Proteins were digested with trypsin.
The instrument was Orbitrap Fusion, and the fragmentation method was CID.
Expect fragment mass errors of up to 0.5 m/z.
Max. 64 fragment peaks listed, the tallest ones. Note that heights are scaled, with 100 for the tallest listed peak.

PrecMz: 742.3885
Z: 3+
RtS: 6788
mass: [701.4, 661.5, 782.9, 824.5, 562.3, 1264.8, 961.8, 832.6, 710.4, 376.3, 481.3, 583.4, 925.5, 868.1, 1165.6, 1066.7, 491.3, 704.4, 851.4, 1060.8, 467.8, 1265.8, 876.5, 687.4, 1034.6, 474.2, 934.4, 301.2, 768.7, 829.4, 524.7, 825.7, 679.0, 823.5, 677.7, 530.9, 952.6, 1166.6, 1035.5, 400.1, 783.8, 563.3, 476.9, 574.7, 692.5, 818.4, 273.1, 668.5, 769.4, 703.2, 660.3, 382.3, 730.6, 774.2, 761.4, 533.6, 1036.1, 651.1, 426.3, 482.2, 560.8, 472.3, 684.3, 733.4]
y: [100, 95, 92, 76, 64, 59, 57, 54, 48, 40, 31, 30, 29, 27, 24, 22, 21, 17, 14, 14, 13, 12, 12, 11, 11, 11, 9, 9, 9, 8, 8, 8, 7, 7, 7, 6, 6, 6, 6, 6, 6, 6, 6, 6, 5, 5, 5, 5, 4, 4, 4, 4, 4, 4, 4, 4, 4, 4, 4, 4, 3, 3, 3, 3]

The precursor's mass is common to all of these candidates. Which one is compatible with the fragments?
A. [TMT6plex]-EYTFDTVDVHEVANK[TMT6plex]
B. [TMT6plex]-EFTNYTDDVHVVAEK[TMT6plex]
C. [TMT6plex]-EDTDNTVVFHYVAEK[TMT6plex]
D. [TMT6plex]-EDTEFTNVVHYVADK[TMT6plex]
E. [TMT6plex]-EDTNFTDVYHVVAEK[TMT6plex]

D; [TMT6plex]-EDTEFTNVVHYVADK[TMT6plex]. b and y ions matched in the spectrum: 7 for A, 6 for B, 8 for C, 25 for D and 8 for E.

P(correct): 0.99
Interpreted peaks:
376.3 → y1
474.2 → b2
481.3 → y6^2+
491.3 → y2
524.7 → b7-H2O^2+
530.9 → y7^2+
562.3 → y3
563.3 → y3 isotope
583.4 → b8^2+
661.5 → y4
679.0 → y10-H2O^2+
692.5 → b10-H2O^2+
701.4 → b10^2+
704.4 → b4
761.4 → y11^2+
782.9 → b11^2+
824.5 → y5
832.6 → b12^2+
851.4 → b5
876.5 → y13^2+
934.4 → b6-H2O or y14^2+
952.6 → b6
961.8 → y6
1060.8 → y7
1066.7 → b7
1165.6 → b8
1166.6 → b8 isotope
1264.8 → b9
1265.8 → b9 isotope